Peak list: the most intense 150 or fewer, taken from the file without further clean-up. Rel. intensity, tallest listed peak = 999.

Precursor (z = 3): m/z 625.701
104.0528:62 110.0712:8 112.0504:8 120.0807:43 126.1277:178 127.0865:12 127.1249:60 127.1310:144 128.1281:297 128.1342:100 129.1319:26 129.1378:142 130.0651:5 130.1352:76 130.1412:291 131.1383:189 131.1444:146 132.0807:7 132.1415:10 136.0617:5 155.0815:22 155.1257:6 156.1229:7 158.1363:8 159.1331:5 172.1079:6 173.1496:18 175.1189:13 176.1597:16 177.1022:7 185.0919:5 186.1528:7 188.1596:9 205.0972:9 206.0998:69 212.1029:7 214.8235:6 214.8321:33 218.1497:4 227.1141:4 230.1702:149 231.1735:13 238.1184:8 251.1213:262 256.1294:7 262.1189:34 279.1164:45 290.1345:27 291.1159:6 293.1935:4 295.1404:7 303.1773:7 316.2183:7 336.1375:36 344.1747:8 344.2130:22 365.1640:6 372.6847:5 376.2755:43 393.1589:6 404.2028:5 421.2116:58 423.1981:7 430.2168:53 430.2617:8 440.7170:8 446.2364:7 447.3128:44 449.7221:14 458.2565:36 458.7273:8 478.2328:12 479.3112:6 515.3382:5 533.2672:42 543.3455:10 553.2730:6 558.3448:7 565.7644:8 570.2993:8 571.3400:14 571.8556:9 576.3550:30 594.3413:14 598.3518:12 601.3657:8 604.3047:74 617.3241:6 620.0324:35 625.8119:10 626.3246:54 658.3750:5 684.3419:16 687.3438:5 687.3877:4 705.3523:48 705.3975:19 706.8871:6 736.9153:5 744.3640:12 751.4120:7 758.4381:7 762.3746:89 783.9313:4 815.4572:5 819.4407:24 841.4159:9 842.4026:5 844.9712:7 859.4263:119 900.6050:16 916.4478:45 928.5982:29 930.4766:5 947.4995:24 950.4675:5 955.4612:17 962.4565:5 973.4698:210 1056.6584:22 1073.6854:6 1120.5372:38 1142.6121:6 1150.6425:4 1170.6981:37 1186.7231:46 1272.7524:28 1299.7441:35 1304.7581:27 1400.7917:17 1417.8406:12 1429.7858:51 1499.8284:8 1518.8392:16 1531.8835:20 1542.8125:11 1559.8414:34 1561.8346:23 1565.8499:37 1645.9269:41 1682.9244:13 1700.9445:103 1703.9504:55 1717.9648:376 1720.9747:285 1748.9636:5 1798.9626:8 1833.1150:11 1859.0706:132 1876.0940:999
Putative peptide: [TMT6plex]-NNIK[TMT6plex]QNEEAK[TMT6plex]
Conf.: 90%
Mods: a TMT 6/10/11-plex tag on the N-terminus, a TMT 6/10/11-plex tag on K4 and a TMT 6/10/11-plex tag on K10
Molecular formula: C72[13C]12H142N19[15N]3O25
Calculated monoisotopic mass: 1874.0830 Da
Matched intensity: 35%
Backbone bonds with an ion: 9 of 9
Protein match: Sterile alpha motif domain-containing protein 9 (SAMD9, Q5K651)
Species: Homo sapiens
Stretches of unproven order: none
Assignments: 126.1277 reporter, 127.1249 reporter, 127.1310 reporter, 128.1281 reporter, 128.1342 reporter, 129.1319 reporter, 129.1378 reporter, 130.1352 reporter, 130.1412 reporter, 131.1383 reporter, 131.1444 reporter, 132.1415 reporter isotope, 230.1702 whole tag, 231.1735 whole tag isotope, 316.2183 a1+, 344.2130 b1+, 376.2755 y1+, 430.2617 a2+, 447.3128 y2+, 458.2565 b2+, 543.3455 a3+, 558.3448 y3-H2O+, 571.3400 b3+, 576.3550 y3+, 687.3877 y4-H2O+, 705.3975 y4+, 819.4407 y5+, 900.6050 a4+, 928.5982 b4+, 930.4766 y6-NH3+, 947.4995 y6+, 1056.6584 b5+, 1170.6981 b6+, 1299.7441 b7+, 1304.7581 y7+, 1417.8406 y8+, 1499.8284 b9+, 1531.8835 y9+

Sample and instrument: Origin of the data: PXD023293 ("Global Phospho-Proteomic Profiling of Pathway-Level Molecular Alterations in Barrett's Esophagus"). The sample derives from Homo sapiens. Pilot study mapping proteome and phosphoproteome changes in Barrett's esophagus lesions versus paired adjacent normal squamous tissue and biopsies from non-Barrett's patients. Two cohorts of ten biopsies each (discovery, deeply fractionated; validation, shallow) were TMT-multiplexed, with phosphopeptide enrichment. Recorded for this sample: material: esophageal biopsy; multiplexed: Barrett's esophagus, paired adjacent normal and non-Barrett's control biopsies. Digestion of the proteins employed trypsin. What were the spectra measured on? Q Exactive HF-X. The peak lists were processed by MaxQuant, which moves fragments of known charge to their 1+ m/z.